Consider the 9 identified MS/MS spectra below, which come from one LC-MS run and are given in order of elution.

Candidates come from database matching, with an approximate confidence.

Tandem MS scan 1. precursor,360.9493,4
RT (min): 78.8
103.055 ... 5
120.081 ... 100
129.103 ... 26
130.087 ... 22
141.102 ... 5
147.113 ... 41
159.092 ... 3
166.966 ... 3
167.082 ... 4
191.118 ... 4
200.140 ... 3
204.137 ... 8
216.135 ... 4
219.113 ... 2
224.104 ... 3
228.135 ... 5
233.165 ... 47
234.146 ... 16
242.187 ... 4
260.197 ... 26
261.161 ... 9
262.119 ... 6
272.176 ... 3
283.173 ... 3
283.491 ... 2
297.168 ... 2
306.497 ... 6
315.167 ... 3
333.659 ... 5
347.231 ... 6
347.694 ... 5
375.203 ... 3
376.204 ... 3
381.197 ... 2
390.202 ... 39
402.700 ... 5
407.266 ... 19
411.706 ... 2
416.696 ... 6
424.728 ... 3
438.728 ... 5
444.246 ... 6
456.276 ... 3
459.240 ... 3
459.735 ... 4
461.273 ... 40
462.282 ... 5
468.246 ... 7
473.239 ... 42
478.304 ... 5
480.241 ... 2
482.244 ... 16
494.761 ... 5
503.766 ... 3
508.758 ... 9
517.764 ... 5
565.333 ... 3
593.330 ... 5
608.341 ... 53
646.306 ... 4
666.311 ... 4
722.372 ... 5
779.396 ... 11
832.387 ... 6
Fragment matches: {"147.113": "y_1 +K", "260.197": "y_2 +L", "407.266": "y_3 +F", "204.137": "y_3²⁺", "478.304": "y_4 +A", "565.333": "y_5 +S", "283.173": "y_5²⁺", "424.728": "y_8²⁺ +EGP", "456.276": "b_3 +IWR", "593.330": "b_4 +H", "297.168": "b_4²⁺", "722.372": "b_5 +E", "779.396": "b_6 +G", "390.202": "b_6²⁺", "438.728": "b_7²⁺ +P", "482.244": "b_8²⁺ +S", "517.764": "b_9²⁺ +A", "129.103": "y_1-H2O", "130.087": "y_1-NH3", "242.187": "y_2-H2O", "461.273": "y_4-NH3", "381.197": "b_6-H2O²⁺", "473.239": "b_8-H2O²⁺", "508.758": "b_9-H2O²⁺", "272.176": "a_2", "191.118": "internal AF-CO", "219.113": "internal AF", "233.165": "internal FL-CO", "261.161": "internal FL", "120.081": "imm(F)", "159.092": "imm(W)"}
Possible identities:
  IWRHEGPSAFLK, probability 99%
Observed mass: 1439.768 Da

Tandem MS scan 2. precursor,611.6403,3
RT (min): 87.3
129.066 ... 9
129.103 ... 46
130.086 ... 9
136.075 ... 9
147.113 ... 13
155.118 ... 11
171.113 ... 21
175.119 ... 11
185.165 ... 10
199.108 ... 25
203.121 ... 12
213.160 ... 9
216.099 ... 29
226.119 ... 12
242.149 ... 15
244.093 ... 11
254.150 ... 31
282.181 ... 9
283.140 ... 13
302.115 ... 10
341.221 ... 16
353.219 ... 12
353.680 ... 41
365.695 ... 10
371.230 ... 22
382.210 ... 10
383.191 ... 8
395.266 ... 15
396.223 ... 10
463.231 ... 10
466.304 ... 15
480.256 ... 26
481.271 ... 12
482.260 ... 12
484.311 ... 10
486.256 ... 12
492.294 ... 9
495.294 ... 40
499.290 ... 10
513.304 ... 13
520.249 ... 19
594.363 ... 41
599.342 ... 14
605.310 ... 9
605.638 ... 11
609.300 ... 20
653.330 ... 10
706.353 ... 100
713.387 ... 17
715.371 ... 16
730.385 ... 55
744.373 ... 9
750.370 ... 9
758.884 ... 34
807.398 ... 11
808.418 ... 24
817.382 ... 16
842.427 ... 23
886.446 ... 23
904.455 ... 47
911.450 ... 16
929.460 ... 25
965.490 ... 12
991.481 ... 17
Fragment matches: {"175.119": "y_1 +R", "480.256": "y_4 +GFT", "609.300": "y_5 +E", "706.353": "y_6 +P", "353.680": "y_6²⁺", "807.398": "y_7 +T", "904.455": "y_8 +P", "991.481": "y_9 +S", "371.230": "b_3 +KLE", "486.256": "b_4 +D", "599.342": "b_5 +I", "713.387": "b_6 +N", "842.427": "b_7 +E", "929.460": "b_8 +S", "463.231": "y_4-NH3", "886.446": "y_8-H2O", "353.219": "b_3-H2O", "911.450": "b_8-H2O", "605.638": "p-H2O³⁺", "383.191": "internal SPTP"}
Possible identities:
  KLEDINESPTPEGFTR, probability 99%
Observed mass: 1831.899 Da

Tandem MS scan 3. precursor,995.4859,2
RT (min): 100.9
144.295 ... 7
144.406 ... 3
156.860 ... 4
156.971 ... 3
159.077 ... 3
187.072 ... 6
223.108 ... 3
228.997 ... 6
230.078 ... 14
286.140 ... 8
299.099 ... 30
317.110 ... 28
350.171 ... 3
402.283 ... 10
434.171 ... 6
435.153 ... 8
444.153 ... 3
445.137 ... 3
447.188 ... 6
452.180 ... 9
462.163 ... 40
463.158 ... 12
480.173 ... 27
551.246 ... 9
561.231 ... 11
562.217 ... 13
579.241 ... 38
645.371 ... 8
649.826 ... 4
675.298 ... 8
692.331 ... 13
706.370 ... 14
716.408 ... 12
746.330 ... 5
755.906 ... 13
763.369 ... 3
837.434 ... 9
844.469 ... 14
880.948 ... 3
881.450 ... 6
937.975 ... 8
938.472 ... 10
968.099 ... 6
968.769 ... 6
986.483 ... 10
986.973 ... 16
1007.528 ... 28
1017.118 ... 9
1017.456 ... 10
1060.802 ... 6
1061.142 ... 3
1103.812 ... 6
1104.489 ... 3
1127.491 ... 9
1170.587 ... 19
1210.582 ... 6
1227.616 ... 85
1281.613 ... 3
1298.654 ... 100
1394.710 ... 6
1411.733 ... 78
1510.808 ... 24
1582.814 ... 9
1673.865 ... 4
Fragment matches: {"402.283": "y_3 +RVK", "645.371": "y_5 +NE", "716.408": "y_6 +A", "844.469": "y_7 +Q", "1007.528": "y_8 +Y", "1170.587": "y_9 +Y", "1227.616": "y_10 +G", "1298.654": "y_11 +A", "649.826": "y_11²⁺", "1411.733": "y_12 +I", "706.370": "y_12²⁺", "1510.808": "y_13 +V", "755.906": "y_13²⁺", "1673.865": "y_14 +Y", "837.434": "y_14²⁺", "880.948": "y_15²⁺ +S", "937.975": "y_16²⁺ +N", "230.078": "b_2 +DN", "317.110": "b_3 +S", "480.173": "b_4 +Y", "579.241": "b_5 +V", "692.331": "b_6 +I", "763.369": "b_7 +A", "1210.582": "y_10-NH3", "1281.613": "y_11-NH3", "1394.710": "y_12-NH3", "299.099": "b_3-H2O", "462.163": "b_4-H2O", "561.231": "b_5-H2O", "562.217": "b_5-NH3", "675.298": "b_6-NH3", "746.330": "b_7-NH3", "452.180": "a_4", "551.246": "a_5", "986.483": "p-H2O²⁺", "986.973": "p-NH3²⁺", "350.171": "internal SYV", "881.450": "y_15²⁺ M+1", "938.472": "y_16²⁺ M+1"}
Possible identities:
  DNSYVIAGYYQANERVK, probability 99%
Observed mass: 1988.957 Da

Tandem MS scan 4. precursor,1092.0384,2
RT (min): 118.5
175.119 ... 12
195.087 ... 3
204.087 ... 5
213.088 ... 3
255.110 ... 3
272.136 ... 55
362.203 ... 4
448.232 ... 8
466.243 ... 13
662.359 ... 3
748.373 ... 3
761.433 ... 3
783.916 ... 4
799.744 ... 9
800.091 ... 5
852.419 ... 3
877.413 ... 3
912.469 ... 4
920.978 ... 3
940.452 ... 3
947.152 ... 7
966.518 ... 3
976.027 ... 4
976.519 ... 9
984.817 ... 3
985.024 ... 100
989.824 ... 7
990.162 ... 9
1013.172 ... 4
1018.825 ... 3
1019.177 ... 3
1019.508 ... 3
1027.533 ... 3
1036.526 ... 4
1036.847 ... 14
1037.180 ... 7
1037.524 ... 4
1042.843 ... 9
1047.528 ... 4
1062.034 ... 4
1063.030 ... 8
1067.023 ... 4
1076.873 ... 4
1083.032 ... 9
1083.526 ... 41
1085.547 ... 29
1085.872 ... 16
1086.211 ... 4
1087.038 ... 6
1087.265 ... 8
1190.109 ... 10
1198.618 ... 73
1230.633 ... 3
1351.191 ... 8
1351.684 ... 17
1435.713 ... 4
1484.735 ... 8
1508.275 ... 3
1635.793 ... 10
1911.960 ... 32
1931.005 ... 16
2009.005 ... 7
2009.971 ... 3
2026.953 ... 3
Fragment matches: {"175.119": "y_1 +R", "1435.713": "y_12", "1911.960": "y_16", "2026.953": "y_17 +D", "272.136": "b_2 +RD", "748.373": "b_6", "877.413": "b_7 +E", "940.452": "b_16²⁺", "2009.971": "y_17-NH3", "255.110": "b_2-NH3", "1083.032": "p-H2O²⁺", "1083.526": "p-NH3²⁺"}
Possible identities:
  RDPLHEELLGQGC(+57.02)VFQER, probability 90%
Observed mass: 2182.062 Da

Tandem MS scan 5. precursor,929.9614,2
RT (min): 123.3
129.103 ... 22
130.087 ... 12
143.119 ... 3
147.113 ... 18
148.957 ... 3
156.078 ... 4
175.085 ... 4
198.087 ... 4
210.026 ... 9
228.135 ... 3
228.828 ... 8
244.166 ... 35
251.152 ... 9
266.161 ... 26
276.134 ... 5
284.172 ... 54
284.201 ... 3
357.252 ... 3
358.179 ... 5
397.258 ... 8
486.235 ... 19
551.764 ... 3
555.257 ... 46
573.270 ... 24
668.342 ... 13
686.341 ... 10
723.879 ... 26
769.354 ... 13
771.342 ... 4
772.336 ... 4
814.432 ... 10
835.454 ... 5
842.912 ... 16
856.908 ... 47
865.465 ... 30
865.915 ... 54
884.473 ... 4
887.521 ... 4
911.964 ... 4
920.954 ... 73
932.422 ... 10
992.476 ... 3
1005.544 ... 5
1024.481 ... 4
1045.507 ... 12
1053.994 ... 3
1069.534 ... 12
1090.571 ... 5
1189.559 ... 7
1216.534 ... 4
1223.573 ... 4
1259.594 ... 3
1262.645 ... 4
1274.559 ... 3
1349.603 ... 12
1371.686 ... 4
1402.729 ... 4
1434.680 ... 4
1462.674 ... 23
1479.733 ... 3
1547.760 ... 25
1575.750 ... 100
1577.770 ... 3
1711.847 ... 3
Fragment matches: {"147.113": "y_1 +K", "284.172": "y_2 +H", "397.258": "y_3 +L", "814.432": "y_7", "1090.571": "y_9 +YL", "723.879": "y_12²⁺ +RAE", "769.354": "b_7", "932.422": "b_8 +Y", "1045.507": "b_9 +L", "551.764": "b_10²⁺ +G", "1189.559": "b_11 +S", "1349.603": "b_12 +C(+57.02)", "1462.674": "b_13 +L", "1575.750": "b_14 +L", "856.908": "b_15²⁺ +H", "129.103": "y_1-H2O", "130.087": "y_1-NH3", "266.161": "y_2-H2O", "865.915": "y_15-NH3²⁺", "1434.680": "a_13", "1547.760": "a_14", "920.954": "p-H2O²⁺", "251.152": "internal LH"}
Possible identities:
  (-17.03)-QVSDRAEYLGSC(+57.02)LLHK, probability 99%
Observed mass: 1857.908 Da

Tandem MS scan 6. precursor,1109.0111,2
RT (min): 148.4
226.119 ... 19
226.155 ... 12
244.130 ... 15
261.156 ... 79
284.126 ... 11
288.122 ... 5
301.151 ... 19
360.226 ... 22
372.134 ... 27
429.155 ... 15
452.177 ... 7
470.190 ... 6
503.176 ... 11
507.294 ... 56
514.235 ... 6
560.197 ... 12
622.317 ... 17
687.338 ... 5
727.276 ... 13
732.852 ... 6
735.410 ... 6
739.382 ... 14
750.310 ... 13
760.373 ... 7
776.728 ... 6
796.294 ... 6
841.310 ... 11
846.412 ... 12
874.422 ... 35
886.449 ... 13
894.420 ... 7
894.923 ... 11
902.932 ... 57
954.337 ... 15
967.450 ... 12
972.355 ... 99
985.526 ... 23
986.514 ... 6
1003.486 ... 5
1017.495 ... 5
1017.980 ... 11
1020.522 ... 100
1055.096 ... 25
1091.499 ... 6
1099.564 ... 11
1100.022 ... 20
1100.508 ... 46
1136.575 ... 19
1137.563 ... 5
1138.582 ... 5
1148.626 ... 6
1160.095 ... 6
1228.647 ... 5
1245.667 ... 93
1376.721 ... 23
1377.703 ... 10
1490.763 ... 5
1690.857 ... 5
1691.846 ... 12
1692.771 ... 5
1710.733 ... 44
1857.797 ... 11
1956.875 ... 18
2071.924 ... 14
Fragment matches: {"261.156": "y_2 +NK", "360.226": "y_3 +V", "507.294": "y_4 +F", "622.317": "y_5 +D", "735.410": "y_6 +L", "1020.522": "y_9 +PGM", "1148.626": "y_10 +K", "1245.667": "y_11 +P", "1376.721": "y_12 +M", "1490.763": "y_13 +N", "874.422": "y_15²⁺ +PC(+57.02)", "902.932": "y_16²⁺ +G", "967.450": "y_17²⁺ +E", "1017.980": "y_18²⁺ +T", "284.126": "b_3 +(-17.03)-QAT", "470.190": "b_5 +EG", "727.276": "b_7 +PC(+57.02)", "841.310": "b_8 +N", "972.355": "b_9 +M", "1710.733": "b_16", "1857.797": "b_17 +F", "1956.875": "b_18 +V", "244.130": "y_2-NH3", "1003.486": "y_9-NH3", "1228.647": "y_11-NH3", "894.420": "y_16-NH3²⁺", "452.177": "b_5-H2O", "954.337": "b_9-H2O", "1100.022": "p-H2O²⁺", "1100.508": "p-NH3²⁺", "226.155": "internal PK", "288.122": "internal TEG", "372.134": "internal PC(+57.02)N", "429.155": "internal GPC(+57.02)N", "503.176": "internal PC(+57.02)NM", "514.235": "internal PGMLD", "894.923": "y_16-NH3²⁺ M+1"}
Possible identities:
  (-17.03)-QATEGPC(+57.02)NMPKPGMLDFVNK, probability 99%
Observed mass: 2216.008 Da

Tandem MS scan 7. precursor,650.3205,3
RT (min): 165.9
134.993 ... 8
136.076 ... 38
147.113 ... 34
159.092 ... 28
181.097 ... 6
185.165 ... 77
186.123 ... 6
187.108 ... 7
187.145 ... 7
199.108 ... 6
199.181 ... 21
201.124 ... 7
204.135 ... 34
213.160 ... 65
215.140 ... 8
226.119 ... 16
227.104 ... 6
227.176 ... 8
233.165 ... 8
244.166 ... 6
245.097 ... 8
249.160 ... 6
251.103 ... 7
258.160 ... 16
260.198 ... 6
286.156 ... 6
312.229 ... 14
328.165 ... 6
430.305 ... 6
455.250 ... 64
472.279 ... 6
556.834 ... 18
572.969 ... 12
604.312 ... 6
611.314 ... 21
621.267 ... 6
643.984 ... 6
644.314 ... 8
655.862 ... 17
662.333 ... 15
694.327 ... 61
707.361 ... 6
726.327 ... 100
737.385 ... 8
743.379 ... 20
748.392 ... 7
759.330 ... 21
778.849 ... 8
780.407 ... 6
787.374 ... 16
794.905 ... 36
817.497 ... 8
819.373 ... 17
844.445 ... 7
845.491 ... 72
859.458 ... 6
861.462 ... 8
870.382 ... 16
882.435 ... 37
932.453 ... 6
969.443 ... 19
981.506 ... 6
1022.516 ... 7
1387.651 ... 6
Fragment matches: {"147.113": "y_1 +K", "260.198": "y_2 +I", "707.361": "y_5 +WM(+15.99)N", "726.327": "y_11²⁺", "819.373": "y_12²⁺ +W", "213.160": "b_2 +VL", "312.229": "b_3 +V", "1387.651": "y_11-CH4SO", "694.327": "y_11-CH4SO²⁺", "787.374": "y_12-CH4SO²⁺", "185.165": "a_2", "644.314": "p-H2O³⁺", "159.092": "imm(W)"}
Possible identities:
  VLVWPM(+15.99)EFSHWM(+15.99)NIK, probability 90%
Observed mass: 1947.940 Da

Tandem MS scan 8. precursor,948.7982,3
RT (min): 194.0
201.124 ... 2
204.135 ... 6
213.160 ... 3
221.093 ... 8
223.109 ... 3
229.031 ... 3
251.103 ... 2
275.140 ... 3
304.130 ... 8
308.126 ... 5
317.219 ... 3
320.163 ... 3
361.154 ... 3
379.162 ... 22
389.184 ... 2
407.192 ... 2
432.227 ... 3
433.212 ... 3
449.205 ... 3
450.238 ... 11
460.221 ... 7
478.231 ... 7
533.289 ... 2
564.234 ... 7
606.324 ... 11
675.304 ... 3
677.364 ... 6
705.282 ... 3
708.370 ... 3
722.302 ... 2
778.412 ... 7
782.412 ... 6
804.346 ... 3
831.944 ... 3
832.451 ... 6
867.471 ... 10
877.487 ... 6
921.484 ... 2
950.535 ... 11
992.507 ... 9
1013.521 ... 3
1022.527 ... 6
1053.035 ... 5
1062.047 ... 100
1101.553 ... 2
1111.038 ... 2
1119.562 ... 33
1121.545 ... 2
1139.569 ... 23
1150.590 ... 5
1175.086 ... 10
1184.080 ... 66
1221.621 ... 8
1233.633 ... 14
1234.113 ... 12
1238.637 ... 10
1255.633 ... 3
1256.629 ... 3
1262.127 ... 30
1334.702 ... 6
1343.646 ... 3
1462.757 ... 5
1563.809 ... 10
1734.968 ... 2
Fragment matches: {"204.135": "y_2 +GK", "317.219": "y_3 +L", "533.289": "y_5 +SE", "921.484": "y_8 +TMR", "1022.527": "y_9 +T", "1150.590": "y_10 +Q", "1221.621": "y_11 +A", "1334.702": "y_12 +L", "1462.757": "y_13 +Q", "1563.809": "y_14 +T", "782.412": "y_14²⁺", "831.944": "y_15²⁺ +V", "867.471": "y_16²⁺ +A", "1013.521": "y_18²⁺ +EY", "1062.047": "y_19²⁺ +P", "1119.562": "y_20²⁺ +D", "1184.080": "y_21²⁺ +E", "1233.633": "y_22²⁺ +V", "1262.127": "y_23²⁺ +G", "1343.646": "y_24²⁺ +Y", "379.162": "b_4", "478.231": "b_5 +V", "722.302": "b_7 +ED", "1053.035": "y_19-H2O²⁺", "1111.038": "y_20-NH3²⁺", "1175.086": "y_21-H2O²⁺", "304.130": "b_3-H2O", "361.154": "b_4-H2O", "460.221": "b_5-H2O", "450.238": "a_5", "201.124": "internal VT", "221.093": "internal YG", "223.109": "internal SY-CO", "251.103": "internal SY", "308.126": "internal SYG", "320.163": "internal YGV", "407.192": "internal SYGV", "449.205": "internal YGVE", "832.451": "y_15²⁺ M+1"}
Possible identities:
  ASYGVEDPEYAVTQLAQTTMRSELGK, probability 99%
Observed mass: 2843.373 Da

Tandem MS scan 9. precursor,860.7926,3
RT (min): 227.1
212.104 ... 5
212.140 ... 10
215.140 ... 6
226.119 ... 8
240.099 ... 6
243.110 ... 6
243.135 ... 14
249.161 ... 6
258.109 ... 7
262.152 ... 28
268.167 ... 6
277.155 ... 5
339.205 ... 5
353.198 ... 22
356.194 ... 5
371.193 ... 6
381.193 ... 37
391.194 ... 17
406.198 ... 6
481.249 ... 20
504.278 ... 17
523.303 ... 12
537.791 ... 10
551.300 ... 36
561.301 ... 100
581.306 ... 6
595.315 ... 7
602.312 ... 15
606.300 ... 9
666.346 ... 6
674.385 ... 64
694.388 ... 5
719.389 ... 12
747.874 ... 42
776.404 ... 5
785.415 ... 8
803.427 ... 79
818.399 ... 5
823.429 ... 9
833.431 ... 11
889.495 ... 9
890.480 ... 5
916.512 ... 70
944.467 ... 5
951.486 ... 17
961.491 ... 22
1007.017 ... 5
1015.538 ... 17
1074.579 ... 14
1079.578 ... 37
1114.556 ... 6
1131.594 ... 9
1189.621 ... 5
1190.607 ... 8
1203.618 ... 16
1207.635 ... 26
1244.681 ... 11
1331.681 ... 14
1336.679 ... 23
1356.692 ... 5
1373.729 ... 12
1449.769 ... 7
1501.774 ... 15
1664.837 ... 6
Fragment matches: {"262.152": "y_2 +SR", "391.194": "y_3 +E", "504.278": "y_4 +L", "561.301": "y_5 +G", "674.385": "y_6 +I", "803.427": "y_7 +E", "916.512": "y_8 +L", "1079.578": "y_9 +Y", "1207.635": "y_10 +Q", "1336.679": "y_11 +E", "1449.769": "y_12 +L", "1015.538": "y_17²⁺", "268.167": "b_3 +GLP", "551.300": "b_5 +PW", "776.404": "b_7 +PQ", "889.495": "b_8 +L", "1131.594": "b_10 +NQ", "1244.681": "b_11 +L", "1373.729": "b_12 +E", "1501.774": "b_13 +Q", "1664.837": "b_14 +Y", "785.415": "y_7-H2O", "1189.621": "y_10-H2O", "1190.607": "y_10-NH3", "595.315": "y_10-H2O²⁺", "1007.017": "y_17-NH3²⁺", "1356.692": "b_12-NH3", "523.303": "a_5", "215.140": "internal LE-CO", "226.119": "internal PQ", "240.099": "internal EQ-H2O", "243.110": "internal NQ", "243.135": "internal LE", "249.161": "internal YL-CO", "258.109": "internal EQ", "277.155": "internal YL", "339.205": "internal PQL", "356.194": "internal QLN", "371.193": "internal QLE", "381.193": "internal PPW", "406.198": "internal YLE", "581.306": "internal PQLNQ", "694.388": "internal PQLNQL", "719.389": "internal PPWPQL"}
Possible identities:
  GLPPWPQLNQLEQYLEIGLESR, probability 90%
Observed mass: 2579.356 Da

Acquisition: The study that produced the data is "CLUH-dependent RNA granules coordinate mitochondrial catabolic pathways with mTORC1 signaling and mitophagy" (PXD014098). The sample was sourced from Mus musculus. The sample: material: primary hepatocytes; genotype: liver-specific Cluh knockout. The digesting enzyme was trypsin. MS instrument: Q Exactive | fragmentation: HCD.